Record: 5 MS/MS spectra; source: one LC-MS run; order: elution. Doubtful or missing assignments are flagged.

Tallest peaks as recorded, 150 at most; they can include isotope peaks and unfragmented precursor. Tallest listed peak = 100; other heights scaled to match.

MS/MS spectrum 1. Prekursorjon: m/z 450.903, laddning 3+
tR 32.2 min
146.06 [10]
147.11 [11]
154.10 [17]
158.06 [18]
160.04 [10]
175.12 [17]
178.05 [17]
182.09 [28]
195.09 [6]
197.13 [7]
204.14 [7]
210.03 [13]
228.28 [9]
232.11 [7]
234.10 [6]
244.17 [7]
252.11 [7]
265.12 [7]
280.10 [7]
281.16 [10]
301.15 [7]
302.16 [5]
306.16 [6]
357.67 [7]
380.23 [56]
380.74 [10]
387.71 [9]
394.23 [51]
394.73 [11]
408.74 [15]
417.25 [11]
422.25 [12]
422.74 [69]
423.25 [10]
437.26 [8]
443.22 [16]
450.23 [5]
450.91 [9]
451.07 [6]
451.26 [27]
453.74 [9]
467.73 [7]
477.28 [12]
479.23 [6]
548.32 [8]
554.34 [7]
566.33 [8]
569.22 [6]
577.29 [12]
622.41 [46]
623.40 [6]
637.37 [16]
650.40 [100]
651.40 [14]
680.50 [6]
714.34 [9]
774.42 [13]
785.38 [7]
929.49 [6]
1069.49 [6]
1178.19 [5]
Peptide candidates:
1. QAVLT(-18.01)AAHC(+57.02)VNGK | 0.40
What each peak is:
147.11 → y1
182.09 → b2-H2O
204.14 → y2
281.16 → b3-H2O
301.15 → y3-NH3
357.67 → y6++
387.71 → b8++
417.25 → y4
450.91 → precursor+++
467.73 → b9++
477.28 → b5-H2O
548.32 → b6-H2O
566.33 → b6
577.29 → y5
637.37 → b7
714.34 → y6
774.42 → b8
785.38 → y7

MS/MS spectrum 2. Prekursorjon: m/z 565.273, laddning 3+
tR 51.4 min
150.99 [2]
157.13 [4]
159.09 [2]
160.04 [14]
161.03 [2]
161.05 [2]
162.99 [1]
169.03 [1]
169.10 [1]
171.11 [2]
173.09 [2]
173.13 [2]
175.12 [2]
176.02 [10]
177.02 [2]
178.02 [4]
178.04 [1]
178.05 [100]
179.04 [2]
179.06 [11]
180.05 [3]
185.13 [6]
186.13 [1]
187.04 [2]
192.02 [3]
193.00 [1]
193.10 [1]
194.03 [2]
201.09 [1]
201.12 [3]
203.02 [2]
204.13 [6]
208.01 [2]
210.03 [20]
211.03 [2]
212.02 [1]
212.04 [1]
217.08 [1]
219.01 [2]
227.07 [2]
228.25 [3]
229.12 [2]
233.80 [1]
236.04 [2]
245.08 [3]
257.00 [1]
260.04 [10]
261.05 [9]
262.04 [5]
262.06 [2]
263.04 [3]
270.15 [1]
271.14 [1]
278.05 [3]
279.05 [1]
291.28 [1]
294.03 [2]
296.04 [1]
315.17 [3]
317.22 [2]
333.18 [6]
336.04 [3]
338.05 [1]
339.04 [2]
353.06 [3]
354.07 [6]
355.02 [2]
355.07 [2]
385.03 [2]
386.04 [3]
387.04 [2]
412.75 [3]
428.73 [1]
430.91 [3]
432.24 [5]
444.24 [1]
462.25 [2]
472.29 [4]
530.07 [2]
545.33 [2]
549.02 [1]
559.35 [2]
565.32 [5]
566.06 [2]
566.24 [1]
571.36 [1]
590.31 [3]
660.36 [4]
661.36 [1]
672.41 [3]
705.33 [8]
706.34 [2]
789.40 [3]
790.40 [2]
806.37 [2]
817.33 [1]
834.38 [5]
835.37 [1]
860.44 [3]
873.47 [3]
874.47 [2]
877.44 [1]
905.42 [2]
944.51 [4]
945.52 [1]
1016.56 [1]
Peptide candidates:
1. GRFTQDEAEDLVEK(+57.02) | 0.35
2. GRFTQDEAEDLVE(+57.02)K | 0.05
Same sequence; the site is what is uncertain.
What each peak is (top candidate):
204.13 → y1
315.17 → y2-H2O
333.18 → y2
432.24 → y3
444.24 → b4-H2O
462.25 → b4
545.33 → y4
590.31 → b5
660.36 → y5
661.36 → y5 13C
705.33 → b6
706.34 → b6 13C
789.40 → y6
790.40 → y6 13C
817.33 → b7-NH3
834.38 → b7
860.44 → y7
905.42 → b8

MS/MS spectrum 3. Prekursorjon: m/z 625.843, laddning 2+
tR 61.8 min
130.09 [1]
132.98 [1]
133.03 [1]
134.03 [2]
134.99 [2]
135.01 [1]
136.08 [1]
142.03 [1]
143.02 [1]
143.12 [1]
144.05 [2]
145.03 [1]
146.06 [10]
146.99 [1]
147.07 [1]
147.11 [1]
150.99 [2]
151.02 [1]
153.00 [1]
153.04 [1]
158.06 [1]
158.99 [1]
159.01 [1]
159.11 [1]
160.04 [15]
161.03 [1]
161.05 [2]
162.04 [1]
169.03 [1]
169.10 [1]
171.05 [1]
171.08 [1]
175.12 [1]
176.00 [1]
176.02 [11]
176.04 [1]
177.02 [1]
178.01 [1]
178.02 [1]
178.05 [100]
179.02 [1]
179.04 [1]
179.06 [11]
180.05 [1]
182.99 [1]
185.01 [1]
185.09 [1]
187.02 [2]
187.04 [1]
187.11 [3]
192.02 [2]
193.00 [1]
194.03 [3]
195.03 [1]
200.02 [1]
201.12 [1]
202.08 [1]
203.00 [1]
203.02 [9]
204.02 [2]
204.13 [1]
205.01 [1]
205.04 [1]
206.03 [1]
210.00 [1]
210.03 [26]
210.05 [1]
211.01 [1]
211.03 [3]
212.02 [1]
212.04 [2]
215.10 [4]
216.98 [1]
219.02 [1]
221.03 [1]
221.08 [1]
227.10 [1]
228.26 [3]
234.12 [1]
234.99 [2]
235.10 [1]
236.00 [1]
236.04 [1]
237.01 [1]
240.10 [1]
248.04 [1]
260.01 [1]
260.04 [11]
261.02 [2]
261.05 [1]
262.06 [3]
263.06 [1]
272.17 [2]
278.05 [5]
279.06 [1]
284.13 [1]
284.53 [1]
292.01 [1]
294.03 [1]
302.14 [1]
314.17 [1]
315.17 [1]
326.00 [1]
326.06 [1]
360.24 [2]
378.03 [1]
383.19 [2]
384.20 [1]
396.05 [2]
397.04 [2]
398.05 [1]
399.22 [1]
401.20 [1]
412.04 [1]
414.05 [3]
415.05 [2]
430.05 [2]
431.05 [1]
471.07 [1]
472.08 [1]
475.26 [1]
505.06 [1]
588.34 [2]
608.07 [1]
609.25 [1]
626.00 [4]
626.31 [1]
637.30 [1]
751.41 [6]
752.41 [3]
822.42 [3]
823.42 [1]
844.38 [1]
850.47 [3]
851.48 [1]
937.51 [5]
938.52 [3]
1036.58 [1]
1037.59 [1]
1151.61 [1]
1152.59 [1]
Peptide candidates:
1. VDVSVYLDRK(+57.02) | 0.25
2. VDVSVYLD(+57.02)RK | 0.10
Same sequence; the site is what is uncertain.
What each peak is (top candidate):
136.08 → imm. Y
187.11 → a2
204.13 → y1
215.10 → b2
314.17 → b3
360.24 → y2
383.19 → b4-H2O
384.20 → b4-H2O 13C
401.20 → b4
475.26 → y3
588.34 → y4
751.41 → y5
752.41 → y5 13C
850.47 → y6
937.51 → y7
938.52 → y7 13C
1036.58 → y8
1037.59 → y8 13C
1151.61 → y9

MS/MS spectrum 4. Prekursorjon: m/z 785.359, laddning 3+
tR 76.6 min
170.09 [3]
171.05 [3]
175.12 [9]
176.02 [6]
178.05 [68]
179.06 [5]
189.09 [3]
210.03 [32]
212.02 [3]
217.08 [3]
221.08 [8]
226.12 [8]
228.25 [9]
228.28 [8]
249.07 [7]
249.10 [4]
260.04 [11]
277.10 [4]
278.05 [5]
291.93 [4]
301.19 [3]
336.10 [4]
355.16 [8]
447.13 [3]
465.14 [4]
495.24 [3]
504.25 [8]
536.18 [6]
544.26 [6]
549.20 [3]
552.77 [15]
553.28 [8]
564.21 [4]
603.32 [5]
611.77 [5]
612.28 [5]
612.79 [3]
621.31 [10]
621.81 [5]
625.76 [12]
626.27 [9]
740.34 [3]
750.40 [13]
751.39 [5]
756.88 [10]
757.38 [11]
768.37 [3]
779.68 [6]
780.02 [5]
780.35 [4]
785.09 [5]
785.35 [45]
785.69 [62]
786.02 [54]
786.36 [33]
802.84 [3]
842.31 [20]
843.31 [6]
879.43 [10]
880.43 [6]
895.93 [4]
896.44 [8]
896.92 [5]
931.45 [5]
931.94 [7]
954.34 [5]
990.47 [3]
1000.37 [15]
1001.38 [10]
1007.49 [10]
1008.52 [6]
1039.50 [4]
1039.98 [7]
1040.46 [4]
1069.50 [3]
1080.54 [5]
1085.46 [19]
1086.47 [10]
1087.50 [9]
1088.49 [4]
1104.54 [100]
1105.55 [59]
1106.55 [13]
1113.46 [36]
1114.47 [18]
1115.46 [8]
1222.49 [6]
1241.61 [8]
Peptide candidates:
1. M(+15.99)FS(-18.01)EAYDTGLHPQEFVNNTR | 0.35
2. M(+15.99)FSE(-18.01)AYDTGLHPQEFVNNTR | 0.20
Same sequence; the site is what is uncertain.
What each peak is (top candidate):
175.12 → y1
189.09 → DT-CO internal
217.08 → DT internal
226.12 → PQ internal
277.10 → b2-H2O
355.16 → PQE internal
495.24 → y8-H2O++
504.25 → y4
544.26 → y9-NH3++
552.77 → y9++
553.28 → y9++ 13C
564.21 → b5
603.32 → y5
612.79 → y10-NH3++
621.31 → y10++
621.81 → y10++ 13C
625.76 → b11++
626.27 → b11++ 13C
750.40 → y6
756.88 → y13++
757.38 → y13++ 13C
779.68 → precursor-NH3+++
780.02 → precursor-NH3+++ 13C
780.35 → precursor-NH3+++ 13C2
802.84 → b14++
842.31 → b7
843.31 → b7 13C
879.43 → y7
880.43 → y7 13C
895.93 → y15++
896.44 → y15++ 13C
931.45 → y16++
990.47 → y8-NH3
1000.37 → b9
1001.38 → b9 13C
1007.49 → y8
1085.46 → a10
1086.47 → a10 13C
1087.50 → y9-NH3
1088.49 → y9-NH3 13C
1104.54 → y9
1105.55 → y9 13C
1106.55 → y9 13C2
1113.46 → b10
1114.47 → b10 13C
1115.46 → b10 13C2
1241.61 → y10

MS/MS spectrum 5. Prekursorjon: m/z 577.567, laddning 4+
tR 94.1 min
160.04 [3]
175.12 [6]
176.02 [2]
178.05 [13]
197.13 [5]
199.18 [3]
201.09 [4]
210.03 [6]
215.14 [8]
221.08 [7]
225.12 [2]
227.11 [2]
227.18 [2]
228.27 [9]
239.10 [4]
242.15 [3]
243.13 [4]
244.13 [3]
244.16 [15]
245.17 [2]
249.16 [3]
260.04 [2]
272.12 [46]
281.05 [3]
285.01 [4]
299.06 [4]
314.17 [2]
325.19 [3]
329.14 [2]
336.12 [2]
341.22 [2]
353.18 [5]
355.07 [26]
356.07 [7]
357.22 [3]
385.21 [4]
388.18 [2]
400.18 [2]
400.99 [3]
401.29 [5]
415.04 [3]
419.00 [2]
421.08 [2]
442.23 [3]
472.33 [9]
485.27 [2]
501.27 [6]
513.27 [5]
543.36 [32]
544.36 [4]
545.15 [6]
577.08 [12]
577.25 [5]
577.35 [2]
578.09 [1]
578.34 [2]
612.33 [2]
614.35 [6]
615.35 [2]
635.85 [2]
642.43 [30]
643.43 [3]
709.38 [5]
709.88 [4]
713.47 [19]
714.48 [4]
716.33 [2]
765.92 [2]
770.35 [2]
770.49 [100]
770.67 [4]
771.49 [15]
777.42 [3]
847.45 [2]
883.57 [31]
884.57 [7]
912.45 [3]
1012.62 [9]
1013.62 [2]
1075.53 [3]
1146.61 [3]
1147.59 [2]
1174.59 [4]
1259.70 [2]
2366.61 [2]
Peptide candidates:
1. (+57.02)-KSDILYLFDRPAEPVYVPK | 0.25
2. KSD(+57.02)ILYLFDRPAEPVYVPK | 0.10
3. K(+57.02)SDILYLFDRPAEPVYVPK | 0.05
Same sequence; the site is what is uncertain.
What each peak is (top candidate):
244.16 → y2
245.17 → y2 13C
388.18 → b3
501.27 → b4
614.35 → b5
615.35 → b5 13C
635.85 → y11++
709.38 → y12++
709.88 → y12++ 13C
765.92 → y13++
777.42 → b6
847.45 → y14++

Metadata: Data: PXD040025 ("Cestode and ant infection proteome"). Sample: Temnothorax nylanderi. Digestion was done with trypsin. Precursors were fragmented using HCD; instrument: Q Exactive HF.